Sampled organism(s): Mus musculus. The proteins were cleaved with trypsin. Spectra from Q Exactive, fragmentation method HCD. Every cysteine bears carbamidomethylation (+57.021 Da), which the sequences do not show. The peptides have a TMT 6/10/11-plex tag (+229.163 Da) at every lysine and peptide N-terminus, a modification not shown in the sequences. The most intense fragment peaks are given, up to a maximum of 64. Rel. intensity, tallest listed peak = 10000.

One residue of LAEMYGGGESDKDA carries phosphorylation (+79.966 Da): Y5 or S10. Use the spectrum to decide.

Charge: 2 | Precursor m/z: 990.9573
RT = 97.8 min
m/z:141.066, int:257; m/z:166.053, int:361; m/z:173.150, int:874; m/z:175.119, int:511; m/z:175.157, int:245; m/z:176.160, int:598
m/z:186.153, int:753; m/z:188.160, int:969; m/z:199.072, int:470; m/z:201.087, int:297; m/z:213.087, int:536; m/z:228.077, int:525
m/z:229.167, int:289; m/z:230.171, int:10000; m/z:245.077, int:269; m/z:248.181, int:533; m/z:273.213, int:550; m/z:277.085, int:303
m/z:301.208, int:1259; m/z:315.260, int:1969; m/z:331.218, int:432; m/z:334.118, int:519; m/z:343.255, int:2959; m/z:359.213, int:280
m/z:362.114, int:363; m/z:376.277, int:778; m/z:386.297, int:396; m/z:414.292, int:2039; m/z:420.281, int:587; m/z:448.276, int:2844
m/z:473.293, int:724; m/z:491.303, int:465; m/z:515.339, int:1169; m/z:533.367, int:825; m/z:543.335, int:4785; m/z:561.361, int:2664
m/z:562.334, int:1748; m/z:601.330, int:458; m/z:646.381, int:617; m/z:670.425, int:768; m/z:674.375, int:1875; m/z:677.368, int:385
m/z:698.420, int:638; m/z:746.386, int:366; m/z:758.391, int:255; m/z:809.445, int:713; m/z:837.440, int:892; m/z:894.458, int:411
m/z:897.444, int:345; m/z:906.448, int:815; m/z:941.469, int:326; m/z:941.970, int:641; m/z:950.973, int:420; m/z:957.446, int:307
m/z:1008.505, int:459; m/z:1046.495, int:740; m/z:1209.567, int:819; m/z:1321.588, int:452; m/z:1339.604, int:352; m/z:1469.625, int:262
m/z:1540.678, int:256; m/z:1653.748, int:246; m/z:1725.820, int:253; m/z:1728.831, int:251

The site turns out to be S10: LAEMYGGGES[Phospho]DKDA. With the modification on S10 there is a fit to b5 at 837.440, b6 at 894.458 and b8 at 1008.505; with it on Y5 there is not.

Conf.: confident
What each peak is: 230.171 -> cleaved tag | 315.260 -> a1 | 343.255 -> b1 | 386.297 -> a2 | 414.292 -> b2 | 515.339 -> a3 | 543.335 -> b3 | 646.381 -> a4 | 674.375 -> b4 | 677.368 -> y4 | 746.386 -> y5-H3PO4 | 809.445 -> a5 | 837.440 -> b5 | 894.458 -> b6 | 897.444 -> b13-H3PO4^2 | 941.970 -> precursor-H3PO4^2 | 1008.505 -> b8 | 1046.495 -> y9-H3PO4 | 1209.567 -> y10-H3PO4 | 1321.588 -> b11-H3PO4 | 1540.678 -> y13-H3PO4